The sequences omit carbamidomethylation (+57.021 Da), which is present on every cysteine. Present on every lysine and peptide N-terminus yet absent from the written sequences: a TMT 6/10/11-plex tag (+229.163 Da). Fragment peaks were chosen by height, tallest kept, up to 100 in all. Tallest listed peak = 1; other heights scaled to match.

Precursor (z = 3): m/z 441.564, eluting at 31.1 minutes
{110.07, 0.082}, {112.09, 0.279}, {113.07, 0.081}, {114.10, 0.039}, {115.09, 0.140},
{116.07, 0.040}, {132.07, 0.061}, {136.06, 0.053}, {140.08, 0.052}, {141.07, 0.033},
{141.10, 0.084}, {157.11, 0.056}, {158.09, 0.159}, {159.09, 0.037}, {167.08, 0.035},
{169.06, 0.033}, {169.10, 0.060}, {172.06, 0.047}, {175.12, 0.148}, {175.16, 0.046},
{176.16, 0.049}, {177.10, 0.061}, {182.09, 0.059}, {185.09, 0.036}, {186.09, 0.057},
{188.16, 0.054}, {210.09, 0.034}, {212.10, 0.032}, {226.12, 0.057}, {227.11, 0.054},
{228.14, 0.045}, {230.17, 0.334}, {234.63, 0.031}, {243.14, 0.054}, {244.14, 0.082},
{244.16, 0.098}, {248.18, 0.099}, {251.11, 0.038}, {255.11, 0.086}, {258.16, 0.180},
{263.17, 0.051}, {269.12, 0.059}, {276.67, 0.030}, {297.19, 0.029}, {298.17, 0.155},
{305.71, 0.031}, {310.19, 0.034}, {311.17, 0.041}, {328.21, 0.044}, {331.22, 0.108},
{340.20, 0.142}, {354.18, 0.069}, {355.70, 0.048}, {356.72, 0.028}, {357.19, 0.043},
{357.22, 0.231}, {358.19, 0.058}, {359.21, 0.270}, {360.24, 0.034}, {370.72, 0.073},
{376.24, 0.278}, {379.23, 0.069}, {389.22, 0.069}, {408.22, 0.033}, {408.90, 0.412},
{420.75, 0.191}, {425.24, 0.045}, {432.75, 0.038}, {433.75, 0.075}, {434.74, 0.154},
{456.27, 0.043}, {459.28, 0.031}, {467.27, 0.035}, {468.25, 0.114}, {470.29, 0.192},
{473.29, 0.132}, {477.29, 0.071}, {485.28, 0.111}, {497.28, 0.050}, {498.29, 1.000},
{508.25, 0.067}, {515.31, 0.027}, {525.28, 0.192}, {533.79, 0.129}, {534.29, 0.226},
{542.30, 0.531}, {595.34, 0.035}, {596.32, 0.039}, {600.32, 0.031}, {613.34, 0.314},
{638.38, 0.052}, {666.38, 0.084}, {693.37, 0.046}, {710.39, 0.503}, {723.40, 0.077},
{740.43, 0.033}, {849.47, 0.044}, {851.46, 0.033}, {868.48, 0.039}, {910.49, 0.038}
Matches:
1. ERPAGQLS(ph)R, high, 99%
Modified residues: phosphorylation on S8; Elemental formula: C49[13C]4H93N17[15N]O19P; From protein: Segment polarity protein dishevelled homolog DVL-1 (DVL1, O14640); Species: Homo sapiens; Precursor neutral mass: 1321.670 Da; Order not shown by the fragments: P3-G5, L7-S8
Fragment assignments: 175.12 [y1], 359.21 [b1], 515.31 [b2], 258.16 [b2++], 740.43 [b5], 370.72 [b5++], 868.48 [b6], 434.74 [b6++], 157.11 [y1-H2O], 158.09 [y1-NH3], 244.14 [y2-H3PO4], 357.22 [y3-H3PO4], 485.28 [y4-H3PO4], 243.14 [y4-H3PO4++], 542.30 [y5-H3PO4], 613.34 [y6-H3PO4], 710.39 [y7-H3PO4], 355.70 [y7-H3PO4++], 433.75 [y8-H3PO4++], 498.29 [b2-NH3], 595.34 [b3-NH3], 298.17 [b3-NH3++], 666.38 [b4-NH3], 723.40 [b5-NH3], 851.46 [b6-NH3], 331.22 [a1], 408.90 [prec-H3PO4+++], 141.10 [int PA-CO], 169.10 [int PA], 186.09 [int GQ], 226.12 [int PAG], 354.18 [int PAGQ], 112.09 [Imm-R-NH3], 230.17 [whole tag]

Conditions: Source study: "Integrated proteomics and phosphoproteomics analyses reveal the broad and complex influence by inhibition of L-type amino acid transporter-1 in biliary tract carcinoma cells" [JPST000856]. Species sampled: Homo sapiens. Sample conditions: strain: KKU-100; material: biliary tract cancer cells; extract: IMAC phosphopeptide enrichment. The digestion used trypsin. MS used: Q Exactive.